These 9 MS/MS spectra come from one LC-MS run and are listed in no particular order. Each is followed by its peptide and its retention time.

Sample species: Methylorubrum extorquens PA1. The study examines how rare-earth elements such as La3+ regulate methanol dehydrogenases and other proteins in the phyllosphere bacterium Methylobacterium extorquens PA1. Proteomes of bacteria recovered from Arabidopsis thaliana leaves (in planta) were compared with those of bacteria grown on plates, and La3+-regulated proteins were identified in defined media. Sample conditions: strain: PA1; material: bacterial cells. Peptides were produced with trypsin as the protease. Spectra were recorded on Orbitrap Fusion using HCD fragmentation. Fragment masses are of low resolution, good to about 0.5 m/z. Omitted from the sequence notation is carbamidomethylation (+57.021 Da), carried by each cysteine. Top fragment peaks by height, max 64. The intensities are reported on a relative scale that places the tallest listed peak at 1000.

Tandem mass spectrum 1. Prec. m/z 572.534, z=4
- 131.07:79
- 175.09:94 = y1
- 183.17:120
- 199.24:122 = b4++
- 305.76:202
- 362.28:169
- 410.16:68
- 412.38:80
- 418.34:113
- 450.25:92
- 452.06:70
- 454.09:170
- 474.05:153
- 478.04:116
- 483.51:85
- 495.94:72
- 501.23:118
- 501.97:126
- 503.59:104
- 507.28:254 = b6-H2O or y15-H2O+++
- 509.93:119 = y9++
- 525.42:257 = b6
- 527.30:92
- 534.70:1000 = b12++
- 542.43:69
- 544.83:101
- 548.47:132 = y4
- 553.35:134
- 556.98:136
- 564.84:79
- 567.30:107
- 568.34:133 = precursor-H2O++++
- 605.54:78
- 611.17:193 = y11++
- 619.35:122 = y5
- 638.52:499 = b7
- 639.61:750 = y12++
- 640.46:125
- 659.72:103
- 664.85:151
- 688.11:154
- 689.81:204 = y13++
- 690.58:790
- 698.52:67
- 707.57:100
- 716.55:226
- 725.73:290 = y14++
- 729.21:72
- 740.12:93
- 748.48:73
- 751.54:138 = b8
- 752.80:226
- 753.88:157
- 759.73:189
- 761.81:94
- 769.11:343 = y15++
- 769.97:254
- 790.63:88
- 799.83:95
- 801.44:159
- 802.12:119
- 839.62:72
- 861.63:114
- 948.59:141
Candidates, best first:
1. MGHAGAIISATGDSAAEKAEIMR - high, 99%
RT (min): 47.1

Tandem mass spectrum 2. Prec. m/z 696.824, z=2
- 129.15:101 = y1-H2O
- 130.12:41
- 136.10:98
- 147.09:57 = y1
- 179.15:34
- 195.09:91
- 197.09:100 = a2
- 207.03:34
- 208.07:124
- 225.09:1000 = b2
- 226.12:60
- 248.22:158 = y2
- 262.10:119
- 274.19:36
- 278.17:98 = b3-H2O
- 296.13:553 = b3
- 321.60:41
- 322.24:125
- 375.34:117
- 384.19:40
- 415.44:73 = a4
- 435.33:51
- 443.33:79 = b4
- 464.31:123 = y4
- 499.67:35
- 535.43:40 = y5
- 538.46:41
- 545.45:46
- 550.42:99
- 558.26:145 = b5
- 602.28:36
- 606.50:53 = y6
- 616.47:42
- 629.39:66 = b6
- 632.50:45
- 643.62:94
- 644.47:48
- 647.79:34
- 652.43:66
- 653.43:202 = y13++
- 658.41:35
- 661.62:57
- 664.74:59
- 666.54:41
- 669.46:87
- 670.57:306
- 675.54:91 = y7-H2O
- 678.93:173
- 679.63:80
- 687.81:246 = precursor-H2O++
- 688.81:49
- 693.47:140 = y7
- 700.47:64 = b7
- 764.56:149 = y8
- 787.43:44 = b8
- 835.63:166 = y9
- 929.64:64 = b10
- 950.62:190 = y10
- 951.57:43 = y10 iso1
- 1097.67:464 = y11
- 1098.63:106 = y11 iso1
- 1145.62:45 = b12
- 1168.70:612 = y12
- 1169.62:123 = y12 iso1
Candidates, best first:
1. SHAFDAASAASETK - high, 99%
RT (min): 23.0

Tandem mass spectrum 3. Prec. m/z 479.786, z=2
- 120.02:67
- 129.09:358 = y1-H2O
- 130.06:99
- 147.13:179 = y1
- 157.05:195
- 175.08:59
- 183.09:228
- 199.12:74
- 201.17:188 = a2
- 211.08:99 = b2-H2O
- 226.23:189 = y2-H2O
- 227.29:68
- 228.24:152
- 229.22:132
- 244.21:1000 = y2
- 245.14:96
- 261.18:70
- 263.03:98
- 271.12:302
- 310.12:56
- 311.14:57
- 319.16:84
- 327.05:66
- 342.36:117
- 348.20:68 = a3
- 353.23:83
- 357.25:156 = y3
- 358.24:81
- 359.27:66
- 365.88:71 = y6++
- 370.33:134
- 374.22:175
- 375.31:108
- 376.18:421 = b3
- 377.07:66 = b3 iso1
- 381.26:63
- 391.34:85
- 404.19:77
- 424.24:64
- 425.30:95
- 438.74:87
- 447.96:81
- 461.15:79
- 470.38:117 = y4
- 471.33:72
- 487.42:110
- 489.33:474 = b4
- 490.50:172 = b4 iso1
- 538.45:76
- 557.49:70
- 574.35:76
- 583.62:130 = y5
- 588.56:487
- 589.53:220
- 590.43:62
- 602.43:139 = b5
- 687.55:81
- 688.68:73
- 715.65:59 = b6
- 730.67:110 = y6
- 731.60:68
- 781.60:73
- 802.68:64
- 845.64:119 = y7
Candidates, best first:
1. LDM(+15.99)ILIPK - high, 99%
RT (min): 72.1

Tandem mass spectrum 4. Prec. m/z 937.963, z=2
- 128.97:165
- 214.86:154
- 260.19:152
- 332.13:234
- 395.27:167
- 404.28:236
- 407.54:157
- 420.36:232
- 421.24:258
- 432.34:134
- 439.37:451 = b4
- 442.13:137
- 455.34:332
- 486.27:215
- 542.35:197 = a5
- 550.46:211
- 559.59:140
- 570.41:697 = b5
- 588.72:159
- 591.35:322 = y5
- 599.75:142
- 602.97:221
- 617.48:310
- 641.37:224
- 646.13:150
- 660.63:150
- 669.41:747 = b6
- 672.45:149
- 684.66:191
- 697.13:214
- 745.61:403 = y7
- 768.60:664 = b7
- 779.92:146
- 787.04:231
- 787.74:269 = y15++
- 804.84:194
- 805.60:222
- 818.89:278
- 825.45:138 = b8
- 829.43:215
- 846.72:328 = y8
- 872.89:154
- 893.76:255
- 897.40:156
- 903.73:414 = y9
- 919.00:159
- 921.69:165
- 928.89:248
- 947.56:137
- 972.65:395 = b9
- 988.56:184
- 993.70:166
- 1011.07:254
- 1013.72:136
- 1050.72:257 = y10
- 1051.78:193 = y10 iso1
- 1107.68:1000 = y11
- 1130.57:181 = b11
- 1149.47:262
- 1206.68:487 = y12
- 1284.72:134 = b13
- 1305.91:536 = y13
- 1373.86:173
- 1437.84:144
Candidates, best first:
1. DVSHMVVGFGTPGEAMLK - high, 99%
RT (min): 76.4

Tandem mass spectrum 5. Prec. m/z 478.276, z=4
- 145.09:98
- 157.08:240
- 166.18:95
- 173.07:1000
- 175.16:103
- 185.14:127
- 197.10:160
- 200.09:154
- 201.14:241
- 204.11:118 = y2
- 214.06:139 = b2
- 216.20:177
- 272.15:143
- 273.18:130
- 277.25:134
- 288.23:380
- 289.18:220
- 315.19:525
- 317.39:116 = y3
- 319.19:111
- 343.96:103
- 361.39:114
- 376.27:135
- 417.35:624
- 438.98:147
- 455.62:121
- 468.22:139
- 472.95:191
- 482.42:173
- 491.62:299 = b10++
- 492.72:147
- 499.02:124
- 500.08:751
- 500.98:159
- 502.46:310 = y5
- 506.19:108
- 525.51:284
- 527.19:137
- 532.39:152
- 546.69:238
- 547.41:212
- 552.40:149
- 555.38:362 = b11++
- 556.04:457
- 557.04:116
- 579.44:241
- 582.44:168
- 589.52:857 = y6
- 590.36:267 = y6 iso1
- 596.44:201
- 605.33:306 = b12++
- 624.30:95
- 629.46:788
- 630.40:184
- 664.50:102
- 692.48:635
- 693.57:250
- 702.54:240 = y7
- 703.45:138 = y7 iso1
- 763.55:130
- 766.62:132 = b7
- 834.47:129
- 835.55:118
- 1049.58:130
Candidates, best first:
1. GRPKDLVSGAQVLSGQLGK - high, 99%
RT (min): 49.5

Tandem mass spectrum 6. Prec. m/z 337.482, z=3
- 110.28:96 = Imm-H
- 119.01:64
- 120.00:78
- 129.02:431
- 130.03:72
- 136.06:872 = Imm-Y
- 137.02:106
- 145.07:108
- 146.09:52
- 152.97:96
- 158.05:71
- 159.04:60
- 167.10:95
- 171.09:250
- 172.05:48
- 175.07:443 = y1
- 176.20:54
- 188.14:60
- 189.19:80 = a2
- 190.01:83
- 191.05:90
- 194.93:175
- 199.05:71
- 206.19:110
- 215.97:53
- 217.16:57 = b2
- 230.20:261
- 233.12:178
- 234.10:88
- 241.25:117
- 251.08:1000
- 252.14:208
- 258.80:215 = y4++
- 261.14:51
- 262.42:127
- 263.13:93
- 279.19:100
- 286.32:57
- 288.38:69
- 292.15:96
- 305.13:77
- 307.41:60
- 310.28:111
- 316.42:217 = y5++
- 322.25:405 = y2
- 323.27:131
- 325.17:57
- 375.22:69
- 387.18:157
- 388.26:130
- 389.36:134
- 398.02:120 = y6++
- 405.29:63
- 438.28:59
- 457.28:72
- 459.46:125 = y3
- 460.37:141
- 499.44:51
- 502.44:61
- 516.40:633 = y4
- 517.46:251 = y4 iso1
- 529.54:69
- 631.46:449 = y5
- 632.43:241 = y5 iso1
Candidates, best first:
1. TDYDGHFR - high, 99%
RT (min): 20.0

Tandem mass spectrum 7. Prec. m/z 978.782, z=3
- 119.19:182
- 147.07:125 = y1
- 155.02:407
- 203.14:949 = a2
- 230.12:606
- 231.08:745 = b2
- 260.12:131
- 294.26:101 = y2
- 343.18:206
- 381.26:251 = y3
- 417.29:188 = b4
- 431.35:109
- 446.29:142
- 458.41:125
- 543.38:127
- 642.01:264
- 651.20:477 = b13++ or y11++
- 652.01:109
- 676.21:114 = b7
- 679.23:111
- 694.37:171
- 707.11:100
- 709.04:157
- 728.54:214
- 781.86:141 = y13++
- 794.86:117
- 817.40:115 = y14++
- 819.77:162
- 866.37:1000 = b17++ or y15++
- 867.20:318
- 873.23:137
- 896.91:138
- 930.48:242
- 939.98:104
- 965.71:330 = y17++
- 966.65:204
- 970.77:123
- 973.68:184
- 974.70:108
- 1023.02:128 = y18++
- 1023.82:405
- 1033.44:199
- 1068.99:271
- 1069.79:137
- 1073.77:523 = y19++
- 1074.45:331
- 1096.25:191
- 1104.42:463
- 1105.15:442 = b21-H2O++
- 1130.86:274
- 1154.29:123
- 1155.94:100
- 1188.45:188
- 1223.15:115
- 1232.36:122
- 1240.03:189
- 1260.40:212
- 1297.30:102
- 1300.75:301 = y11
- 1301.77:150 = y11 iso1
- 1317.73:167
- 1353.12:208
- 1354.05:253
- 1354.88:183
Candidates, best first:
1. VMADGSDLTDAQPAFDPQTHEPMVSFK - high, 99%
RT (min): 74.3

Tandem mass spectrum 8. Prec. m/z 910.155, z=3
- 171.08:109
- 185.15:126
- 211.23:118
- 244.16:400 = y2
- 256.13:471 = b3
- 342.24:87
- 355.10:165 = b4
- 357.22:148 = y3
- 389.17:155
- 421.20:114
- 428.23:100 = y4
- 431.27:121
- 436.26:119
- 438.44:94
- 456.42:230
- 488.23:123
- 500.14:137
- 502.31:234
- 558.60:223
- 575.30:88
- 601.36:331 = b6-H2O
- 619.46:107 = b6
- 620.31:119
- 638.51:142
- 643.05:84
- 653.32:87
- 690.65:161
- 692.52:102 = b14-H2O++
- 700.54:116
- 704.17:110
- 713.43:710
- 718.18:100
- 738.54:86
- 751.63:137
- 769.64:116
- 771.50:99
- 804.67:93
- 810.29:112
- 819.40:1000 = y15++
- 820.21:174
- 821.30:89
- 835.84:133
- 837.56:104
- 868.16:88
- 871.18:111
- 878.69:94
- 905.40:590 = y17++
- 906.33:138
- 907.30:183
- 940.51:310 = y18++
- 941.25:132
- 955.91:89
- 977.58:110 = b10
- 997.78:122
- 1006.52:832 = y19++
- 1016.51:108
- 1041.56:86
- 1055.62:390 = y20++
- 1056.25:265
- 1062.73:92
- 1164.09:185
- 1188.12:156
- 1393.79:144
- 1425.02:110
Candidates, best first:
1. AALVTYVMAGDPDPETSLKVLEALPK - high, 99%
RT (min): 101.5

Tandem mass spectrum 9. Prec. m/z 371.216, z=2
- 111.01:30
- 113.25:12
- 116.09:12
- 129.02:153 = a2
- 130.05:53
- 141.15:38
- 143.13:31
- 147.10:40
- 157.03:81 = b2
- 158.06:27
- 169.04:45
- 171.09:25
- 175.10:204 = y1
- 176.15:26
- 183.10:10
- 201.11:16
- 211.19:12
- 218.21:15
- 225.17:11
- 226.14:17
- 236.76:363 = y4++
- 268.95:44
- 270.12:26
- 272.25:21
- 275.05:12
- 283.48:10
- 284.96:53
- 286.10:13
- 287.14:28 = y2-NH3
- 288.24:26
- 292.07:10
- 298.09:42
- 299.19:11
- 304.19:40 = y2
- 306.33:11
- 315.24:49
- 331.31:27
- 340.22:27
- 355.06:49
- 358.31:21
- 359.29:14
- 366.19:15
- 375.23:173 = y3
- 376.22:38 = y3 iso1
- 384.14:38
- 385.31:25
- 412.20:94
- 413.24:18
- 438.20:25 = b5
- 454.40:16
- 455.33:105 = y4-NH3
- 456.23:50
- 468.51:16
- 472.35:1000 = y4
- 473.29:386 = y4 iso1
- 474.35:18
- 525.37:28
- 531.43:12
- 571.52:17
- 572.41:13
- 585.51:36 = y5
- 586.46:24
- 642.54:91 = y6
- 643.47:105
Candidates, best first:
1. VGIPAER - high, 99%
RT (min): 25.7